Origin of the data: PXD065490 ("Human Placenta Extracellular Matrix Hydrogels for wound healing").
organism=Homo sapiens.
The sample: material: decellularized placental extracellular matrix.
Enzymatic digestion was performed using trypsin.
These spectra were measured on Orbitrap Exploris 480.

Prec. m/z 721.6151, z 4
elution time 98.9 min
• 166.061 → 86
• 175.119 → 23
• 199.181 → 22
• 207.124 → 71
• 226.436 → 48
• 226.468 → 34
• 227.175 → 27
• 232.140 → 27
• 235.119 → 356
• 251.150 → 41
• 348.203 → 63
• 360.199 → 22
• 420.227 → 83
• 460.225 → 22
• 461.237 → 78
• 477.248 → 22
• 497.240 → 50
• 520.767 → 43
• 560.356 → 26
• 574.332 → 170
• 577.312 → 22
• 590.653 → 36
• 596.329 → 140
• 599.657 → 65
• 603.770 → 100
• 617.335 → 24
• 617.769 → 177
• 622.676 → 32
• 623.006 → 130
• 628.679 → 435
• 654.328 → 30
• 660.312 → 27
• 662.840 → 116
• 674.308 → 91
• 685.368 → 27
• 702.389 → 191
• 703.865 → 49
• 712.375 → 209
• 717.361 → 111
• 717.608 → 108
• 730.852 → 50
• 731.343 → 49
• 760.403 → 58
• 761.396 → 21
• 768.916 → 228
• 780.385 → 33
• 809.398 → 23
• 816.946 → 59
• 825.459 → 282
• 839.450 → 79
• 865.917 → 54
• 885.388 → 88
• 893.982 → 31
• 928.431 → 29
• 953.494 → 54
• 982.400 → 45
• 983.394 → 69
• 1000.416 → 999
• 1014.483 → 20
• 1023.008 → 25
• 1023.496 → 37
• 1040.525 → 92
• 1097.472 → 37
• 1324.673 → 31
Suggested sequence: RPQDIC(cam)DDPHLIVGNISNHQLTQGR [secure, 99%]
Modifications: carbamidomethylation on C6; Elemental formula: C120H195N41O40S; Monoisotopic mass: 2882.4206 Da; Precursor error: +3.7 ppm; Bond coverage: 16 of 24; Protein match: Calpain-6 (CAPN6, Q9Y6Q1); Precursor neutral mass: 2882.431 Da
Peak identities: 175.12 y1 +R, 232.14 y2 +G, 360.20 y3 +Q, 574.33 y5 +LT, 702.39 y6 +Q, 839.45 y7 +H, 420.23 y7^2, 953.49 y8 +N, 477.25 y8^2, 1040.53 y9 +S, 520.77 y9^2, 577.31 y10^2 +I, 1324.67 y12 +GN, 662.84 y12^2, 712.38 y13^2 +V, 768.92 y14^2 +I, 825.46 y15^2 +L, 893.98 y16^2 +H, 596.33 y16^3, 628.68 y17^3 +P, 885.39 b7, 1000.42 b8 +D, 1097.47 b9 +P, 617.77 b10^2 +H, 674.31 b11^2 +L, 730.85 b12^2 +I, 780.39 b13^2 +V, 865.92 b15^2 +GN, 1023.01 b18^2 +ISN, 685.37 y6-17, 1023.50 y9-17, 654.33 y12-17^2, 703.87 y13-17^2, 760.40 y14-17^2, 816.95 y15-17^2, 982.40 b8-18, 983.39 b8-17, 1014.48 b18-17^2, 717.36 parent-17^4, 199.18 int(LI-28), 207.12 int(PH-28), 227.18 int(LI), 235.12 int(PH), 251.15 int(HL), 348.20 int(PHL), 560.36 int(PHLIV), 717.61 parent-17^4 M+1